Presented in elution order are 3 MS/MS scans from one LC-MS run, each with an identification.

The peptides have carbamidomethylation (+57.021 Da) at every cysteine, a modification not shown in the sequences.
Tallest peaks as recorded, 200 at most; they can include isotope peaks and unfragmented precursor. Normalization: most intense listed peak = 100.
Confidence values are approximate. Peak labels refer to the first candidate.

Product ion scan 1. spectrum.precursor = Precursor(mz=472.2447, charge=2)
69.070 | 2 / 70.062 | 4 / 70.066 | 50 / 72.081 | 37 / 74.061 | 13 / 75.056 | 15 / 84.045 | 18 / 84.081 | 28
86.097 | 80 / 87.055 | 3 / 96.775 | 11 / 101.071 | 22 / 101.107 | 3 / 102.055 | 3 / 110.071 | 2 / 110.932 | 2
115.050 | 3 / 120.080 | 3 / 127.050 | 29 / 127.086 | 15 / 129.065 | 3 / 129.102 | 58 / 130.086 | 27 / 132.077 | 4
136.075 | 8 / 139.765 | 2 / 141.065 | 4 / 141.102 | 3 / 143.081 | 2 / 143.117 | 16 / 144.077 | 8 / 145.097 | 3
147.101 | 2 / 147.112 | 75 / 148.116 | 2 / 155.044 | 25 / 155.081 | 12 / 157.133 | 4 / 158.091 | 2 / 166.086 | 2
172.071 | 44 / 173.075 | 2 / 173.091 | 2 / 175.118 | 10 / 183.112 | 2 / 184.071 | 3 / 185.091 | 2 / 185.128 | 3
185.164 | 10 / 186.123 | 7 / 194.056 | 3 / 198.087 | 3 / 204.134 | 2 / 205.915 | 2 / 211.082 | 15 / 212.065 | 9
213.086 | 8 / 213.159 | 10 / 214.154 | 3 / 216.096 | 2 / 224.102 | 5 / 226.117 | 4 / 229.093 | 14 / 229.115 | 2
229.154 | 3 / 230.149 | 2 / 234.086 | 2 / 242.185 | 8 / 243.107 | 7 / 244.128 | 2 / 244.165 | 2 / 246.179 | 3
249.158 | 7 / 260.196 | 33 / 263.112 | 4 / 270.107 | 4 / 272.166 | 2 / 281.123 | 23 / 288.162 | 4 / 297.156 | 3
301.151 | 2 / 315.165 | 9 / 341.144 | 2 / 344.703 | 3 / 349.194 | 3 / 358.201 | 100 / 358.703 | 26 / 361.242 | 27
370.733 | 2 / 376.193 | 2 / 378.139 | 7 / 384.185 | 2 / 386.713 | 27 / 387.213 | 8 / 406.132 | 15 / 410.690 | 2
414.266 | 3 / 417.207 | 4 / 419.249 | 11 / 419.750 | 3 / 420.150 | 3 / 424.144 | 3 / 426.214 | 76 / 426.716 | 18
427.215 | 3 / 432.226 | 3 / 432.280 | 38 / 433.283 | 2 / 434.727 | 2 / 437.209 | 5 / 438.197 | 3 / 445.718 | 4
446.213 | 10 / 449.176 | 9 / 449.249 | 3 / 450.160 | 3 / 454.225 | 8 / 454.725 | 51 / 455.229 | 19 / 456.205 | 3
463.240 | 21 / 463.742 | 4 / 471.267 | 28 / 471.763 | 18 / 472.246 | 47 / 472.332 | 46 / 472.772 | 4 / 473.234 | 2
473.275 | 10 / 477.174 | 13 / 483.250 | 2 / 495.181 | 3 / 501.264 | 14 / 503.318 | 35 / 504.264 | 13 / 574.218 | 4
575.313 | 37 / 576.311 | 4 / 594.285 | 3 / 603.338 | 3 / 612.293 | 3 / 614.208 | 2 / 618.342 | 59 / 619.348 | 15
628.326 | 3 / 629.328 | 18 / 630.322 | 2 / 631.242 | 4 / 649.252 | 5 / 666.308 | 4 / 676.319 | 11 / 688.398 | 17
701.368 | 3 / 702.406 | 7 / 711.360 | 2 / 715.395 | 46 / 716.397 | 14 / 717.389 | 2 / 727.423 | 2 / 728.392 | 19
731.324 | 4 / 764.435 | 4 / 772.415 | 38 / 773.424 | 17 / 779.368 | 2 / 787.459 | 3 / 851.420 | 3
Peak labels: y1 147.112; y2 260.196; y3 361.242; y4 432.280; y5 503.318; y6 618.342; y7 715.395; y7²⁺ 358.201; y8 772.415; y8²⁺ 386.713; b2 172.071; b3 229.093; y1-H2O 129.102; y1-NH3 130.086; y2-H2O 242.185; y4-H2O 414.266; y7-H2O²⁺ 349.194; y9-H2O²⁺ 434.727; b2-NH3 155.044; b3-H2O 211.082; b3-NH3 212.065; b5-NH3 424.144; b6-NH3 495.181; b9-H2O 779.368; a2 144.077; precursor-H2O²⁺ 463.240; precursor²⁺ 472.246; internal GP-CO 127.086; internal AA 143.081; internal AT-CO 145.097; internal GP 155.081; internal AT 173.091; internal PD-CO 185.091; internal PD 213.086; internal AAT-H2O 226.117; internal AAT 244.128; internal GPD 270.107; internal GPDA 341.144; internal PDAAT 456.205; imm P 70.066; imm T 74.061; imm K-NH3 84.081; imm L/I 86.097; imm N 87.055; imm K 101.107; y1 isotope 148.116; b2 isotope 173.075; y7²⁺ isotope 358.703; y8²⁺ isotope 387.213; y4 isotope 433.283; precursor-H2O²⁺ isotope 463.742; y6 isotope 619.348; y7 isotope 716.397; y8 isotope 773.424
Assignment: GNGPDAATIK
Chance of being right: 99%
PTMs: none | Calculated monoisotopic mass: 942.4771 Da | Residues whose order the peaks leave open: G1-N2

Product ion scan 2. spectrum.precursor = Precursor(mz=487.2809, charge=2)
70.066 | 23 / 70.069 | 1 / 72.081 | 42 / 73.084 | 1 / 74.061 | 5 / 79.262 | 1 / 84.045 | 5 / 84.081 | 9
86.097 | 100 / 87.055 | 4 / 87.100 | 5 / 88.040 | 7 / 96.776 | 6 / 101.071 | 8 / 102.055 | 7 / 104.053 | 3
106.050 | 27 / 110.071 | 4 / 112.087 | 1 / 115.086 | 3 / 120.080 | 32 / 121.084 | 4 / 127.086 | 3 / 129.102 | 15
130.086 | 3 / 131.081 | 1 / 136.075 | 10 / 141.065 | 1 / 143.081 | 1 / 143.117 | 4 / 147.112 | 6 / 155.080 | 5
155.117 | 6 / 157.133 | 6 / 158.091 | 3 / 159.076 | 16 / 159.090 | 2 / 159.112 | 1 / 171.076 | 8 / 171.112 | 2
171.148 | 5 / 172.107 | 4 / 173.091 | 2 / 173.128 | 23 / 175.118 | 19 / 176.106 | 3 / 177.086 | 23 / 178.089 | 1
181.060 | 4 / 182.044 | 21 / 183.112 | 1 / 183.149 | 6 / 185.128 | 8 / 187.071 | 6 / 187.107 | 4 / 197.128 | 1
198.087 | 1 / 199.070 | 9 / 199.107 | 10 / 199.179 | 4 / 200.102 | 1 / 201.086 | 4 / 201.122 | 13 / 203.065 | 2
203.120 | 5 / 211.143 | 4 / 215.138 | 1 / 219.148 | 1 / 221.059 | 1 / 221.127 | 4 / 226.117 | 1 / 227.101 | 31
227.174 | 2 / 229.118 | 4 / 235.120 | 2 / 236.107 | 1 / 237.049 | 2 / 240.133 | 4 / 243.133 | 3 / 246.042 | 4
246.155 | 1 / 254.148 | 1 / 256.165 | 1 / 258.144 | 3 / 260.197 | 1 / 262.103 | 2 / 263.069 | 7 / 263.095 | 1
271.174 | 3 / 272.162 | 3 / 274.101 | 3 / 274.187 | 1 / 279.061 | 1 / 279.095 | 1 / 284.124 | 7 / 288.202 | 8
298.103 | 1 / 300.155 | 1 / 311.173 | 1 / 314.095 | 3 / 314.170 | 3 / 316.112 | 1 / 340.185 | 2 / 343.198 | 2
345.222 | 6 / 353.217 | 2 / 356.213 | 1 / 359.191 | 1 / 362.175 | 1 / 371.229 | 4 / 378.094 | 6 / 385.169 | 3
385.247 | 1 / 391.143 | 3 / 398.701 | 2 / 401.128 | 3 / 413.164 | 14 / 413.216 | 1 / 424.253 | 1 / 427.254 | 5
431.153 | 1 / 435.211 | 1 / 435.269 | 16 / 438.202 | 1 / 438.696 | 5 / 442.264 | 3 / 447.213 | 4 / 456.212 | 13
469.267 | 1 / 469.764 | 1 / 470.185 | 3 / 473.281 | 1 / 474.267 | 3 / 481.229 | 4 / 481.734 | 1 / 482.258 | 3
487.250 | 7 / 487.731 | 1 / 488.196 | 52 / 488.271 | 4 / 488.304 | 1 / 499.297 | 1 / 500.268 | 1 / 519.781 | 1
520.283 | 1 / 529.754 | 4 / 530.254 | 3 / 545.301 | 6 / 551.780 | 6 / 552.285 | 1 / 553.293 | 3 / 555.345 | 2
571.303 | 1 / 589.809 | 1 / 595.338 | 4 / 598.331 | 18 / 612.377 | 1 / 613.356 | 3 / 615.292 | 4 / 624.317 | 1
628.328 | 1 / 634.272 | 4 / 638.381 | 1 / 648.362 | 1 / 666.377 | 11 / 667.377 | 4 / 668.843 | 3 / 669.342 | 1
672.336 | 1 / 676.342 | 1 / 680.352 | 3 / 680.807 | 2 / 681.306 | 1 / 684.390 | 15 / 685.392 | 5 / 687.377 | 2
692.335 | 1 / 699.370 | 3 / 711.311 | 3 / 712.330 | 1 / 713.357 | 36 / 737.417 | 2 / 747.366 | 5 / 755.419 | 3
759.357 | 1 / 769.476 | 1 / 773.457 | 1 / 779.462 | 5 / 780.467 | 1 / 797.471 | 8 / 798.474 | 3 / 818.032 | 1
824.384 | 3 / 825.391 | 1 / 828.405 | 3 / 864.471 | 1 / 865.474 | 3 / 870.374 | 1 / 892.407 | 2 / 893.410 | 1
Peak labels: y1 106.050; y2 177.086; b2 258.144; b3 371.229; b4 500.268; b5 613.356; b6 684.390; b7 797.471; y1-H2O 88.040; y2-H2O 159.076; y3-H2O 272.162; y4-H2O 343.198; b2-H2O 240.133; b3-H2O 353.217; b4-H2O 482.258; b5-H2O 595.338; b6-H2O 666.377; b7-H2O 779.462; a1 102.055; a7 769.476; internal ALA 256.165; internal EIA 314.170; internal LEIA 427.254; imm E-H2O 84.045; imm K-NH3 84.081; imm L/I 86.097; imm L/I isotope 87.100; y2 isotope 178.089; b6-H2O isotope 667.377; b6 isotope 685.392; b7-H2O isotope 780.467; b7 isotope 798.474
Assignment: EKLEIALAS
Chance of being right: 98%
PTMs: none | Calculated monoisotopic mass: 972.5492 Da | Residues whose order the peaks leave open: E1-K2
Probably co-isolated: DM(ox)DYFLR/2 at m/z 488.21, with y1 175.118; b2 263.069; y2 288.202; b3 378.094; y3 435.269; y4 598.331; y5 713.357

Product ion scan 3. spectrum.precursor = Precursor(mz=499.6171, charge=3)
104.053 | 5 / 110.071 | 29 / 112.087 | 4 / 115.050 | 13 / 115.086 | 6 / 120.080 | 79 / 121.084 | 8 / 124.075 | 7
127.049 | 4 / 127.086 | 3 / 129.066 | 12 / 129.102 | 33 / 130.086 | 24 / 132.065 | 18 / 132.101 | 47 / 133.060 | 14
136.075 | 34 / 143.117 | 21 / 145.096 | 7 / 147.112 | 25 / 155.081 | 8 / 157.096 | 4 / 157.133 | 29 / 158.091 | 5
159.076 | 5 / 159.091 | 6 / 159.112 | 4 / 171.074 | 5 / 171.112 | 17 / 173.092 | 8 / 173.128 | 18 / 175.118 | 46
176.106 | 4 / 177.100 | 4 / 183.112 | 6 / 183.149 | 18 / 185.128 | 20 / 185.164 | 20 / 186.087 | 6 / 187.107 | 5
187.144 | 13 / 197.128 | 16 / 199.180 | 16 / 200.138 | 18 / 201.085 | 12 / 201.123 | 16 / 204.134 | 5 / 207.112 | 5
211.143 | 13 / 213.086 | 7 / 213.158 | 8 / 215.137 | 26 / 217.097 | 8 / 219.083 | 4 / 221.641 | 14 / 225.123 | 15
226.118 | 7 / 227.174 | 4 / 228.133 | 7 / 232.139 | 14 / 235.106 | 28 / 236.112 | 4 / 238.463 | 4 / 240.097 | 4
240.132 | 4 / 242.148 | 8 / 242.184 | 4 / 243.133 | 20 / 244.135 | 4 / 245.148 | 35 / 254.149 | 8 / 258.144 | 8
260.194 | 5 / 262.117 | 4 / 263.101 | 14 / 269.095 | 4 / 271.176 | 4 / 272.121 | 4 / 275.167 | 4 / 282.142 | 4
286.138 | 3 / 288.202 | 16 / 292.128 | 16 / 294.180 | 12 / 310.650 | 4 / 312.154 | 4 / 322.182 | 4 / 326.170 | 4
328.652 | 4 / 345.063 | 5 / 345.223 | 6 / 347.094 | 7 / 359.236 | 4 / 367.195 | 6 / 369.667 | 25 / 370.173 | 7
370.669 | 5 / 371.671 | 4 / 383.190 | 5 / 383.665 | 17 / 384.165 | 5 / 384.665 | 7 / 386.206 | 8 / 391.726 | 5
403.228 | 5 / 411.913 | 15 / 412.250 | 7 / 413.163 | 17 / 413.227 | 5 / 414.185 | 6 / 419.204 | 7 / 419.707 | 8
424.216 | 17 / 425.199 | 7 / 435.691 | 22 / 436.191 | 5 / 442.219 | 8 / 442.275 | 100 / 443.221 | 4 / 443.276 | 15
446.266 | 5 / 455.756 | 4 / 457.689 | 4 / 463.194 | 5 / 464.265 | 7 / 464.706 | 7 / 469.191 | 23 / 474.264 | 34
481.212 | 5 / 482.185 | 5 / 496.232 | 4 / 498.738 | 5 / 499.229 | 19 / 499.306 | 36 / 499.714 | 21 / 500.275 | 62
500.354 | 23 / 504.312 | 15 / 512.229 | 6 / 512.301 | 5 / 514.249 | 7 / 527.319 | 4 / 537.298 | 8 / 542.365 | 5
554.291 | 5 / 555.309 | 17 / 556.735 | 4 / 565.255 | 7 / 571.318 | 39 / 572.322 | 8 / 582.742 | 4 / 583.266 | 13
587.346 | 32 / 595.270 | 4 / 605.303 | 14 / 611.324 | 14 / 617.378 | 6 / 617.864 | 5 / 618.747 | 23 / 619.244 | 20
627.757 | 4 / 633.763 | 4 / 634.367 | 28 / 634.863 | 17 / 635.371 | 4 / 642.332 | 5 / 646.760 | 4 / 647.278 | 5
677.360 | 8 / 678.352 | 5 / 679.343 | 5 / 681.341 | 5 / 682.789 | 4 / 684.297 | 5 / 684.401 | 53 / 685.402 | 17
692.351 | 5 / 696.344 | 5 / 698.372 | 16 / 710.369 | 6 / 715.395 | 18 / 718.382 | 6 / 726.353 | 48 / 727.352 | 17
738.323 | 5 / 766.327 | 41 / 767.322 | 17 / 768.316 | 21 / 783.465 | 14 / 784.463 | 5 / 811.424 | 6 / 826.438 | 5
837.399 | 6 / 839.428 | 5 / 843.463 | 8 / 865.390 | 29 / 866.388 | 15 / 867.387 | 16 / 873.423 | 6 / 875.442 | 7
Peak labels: y1 147.112; y2 275.167; y3 403.228; y4 474.264; y5 587.346; y5²⁺ 294.180; y6 715.395; y7 843.463; y13²⁺ 684.401; b2 201.085; b3 272.121; b6 555.309; y1-H2O 129.102; y1-NH3 130.086; y2-NH3 258.144; y3-NH3 386.206; y6-NH3 698.372; y7-NH3 826.438; b4-H2O 367.195; b5-H2O 424.216; b6-H2O 537.298; a2 173.092; a6 527.319
Assignment: EAALGLVQQLAQQK
Chance of being right: 99%
PTMs: none | Calculated monoisotopic mass: 1495.8358 Da | Residues whose order the peaks leave open: L4-L6

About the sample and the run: Sample conditions: organism: Synechococcus; treatment: cyanophage infection. Digest: trypsin. The peptide ions were fragmented by HCD; the mass spectrometer was Q Exactive.